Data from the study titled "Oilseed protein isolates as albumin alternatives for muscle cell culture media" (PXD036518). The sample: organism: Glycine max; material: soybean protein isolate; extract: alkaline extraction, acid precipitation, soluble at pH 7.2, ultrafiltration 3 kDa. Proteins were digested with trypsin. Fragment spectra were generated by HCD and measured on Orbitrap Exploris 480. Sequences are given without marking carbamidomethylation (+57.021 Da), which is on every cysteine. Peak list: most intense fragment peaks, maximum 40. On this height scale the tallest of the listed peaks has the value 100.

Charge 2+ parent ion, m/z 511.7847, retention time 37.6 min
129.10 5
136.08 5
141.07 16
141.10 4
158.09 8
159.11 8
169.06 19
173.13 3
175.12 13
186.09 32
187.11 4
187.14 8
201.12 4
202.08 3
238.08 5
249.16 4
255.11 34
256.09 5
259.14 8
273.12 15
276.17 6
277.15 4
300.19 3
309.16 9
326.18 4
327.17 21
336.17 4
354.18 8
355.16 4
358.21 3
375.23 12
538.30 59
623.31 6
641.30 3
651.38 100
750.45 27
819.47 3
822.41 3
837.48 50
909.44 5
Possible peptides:
* ANSVIYVTR (very high, 99%)
Mods: none | Calculated mass: 1021.5556 Da | Cleavages seen: 7 of 8 | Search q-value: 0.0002 | Observed mass: 1021.555 Da
Marked peaks:
* 651.38 = y5
* 538.30 = y4
* 837.48 = y7
* 255.11 = b3-H2O
* 186.09 = b2
* 750.45 = y6
* 169.06 = b2-NH3
* 273.12 = b3
* 175.12 = y1
* 375.23 = y3
* 158.09 = a2
* 354.18 = b4-H2O
* 159.11 = internal SV-CO
* 259.14 = y2-NH3
* 276.17 = y2
* 256.09 = b3-NH3
* 136.08 = imm. Y
* 277.15 = internal IY
* 355.16 = b4-NH3
* 187.11 = internal SV
* 249.16 = internal IY-CO
* 201.12 = internal VT
* 300.19 = internal SVI
* 819.47 = y7-H2O
* 358.21 = y3-NH3
* 202.08 = internal NS
* 173.13 = internal VT-CO